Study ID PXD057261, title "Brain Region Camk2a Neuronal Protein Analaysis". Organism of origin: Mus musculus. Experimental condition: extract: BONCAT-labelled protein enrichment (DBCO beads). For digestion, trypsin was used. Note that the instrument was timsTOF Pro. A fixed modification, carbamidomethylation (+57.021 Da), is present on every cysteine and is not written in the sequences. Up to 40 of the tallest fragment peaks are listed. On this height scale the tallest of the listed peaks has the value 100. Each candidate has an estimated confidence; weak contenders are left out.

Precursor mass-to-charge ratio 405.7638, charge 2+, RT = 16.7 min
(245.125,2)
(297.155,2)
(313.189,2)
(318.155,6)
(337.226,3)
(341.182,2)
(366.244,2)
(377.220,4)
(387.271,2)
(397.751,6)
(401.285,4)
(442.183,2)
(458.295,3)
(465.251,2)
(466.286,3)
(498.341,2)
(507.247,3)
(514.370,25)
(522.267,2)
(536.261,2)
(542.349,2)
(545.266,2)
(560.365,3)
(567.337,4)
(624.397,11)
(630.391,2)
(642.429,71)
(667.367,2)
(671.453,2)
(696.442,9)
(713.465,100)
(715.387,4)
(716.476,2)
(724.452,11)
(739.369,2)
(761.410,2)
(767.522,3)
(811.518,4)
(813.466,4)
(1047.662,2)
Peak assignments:
y3 401.285
y4 514.370
y5 642.429
y6 713.465
b3 297.155
y6-NH3 696.442
int. AQI 313.189
Best candidate: PAQILLR, possible, 45% / PAQILIR, possible, 45%
These differ only by I and L, which have the same mass.
Measured neutral mass: 809.513 Da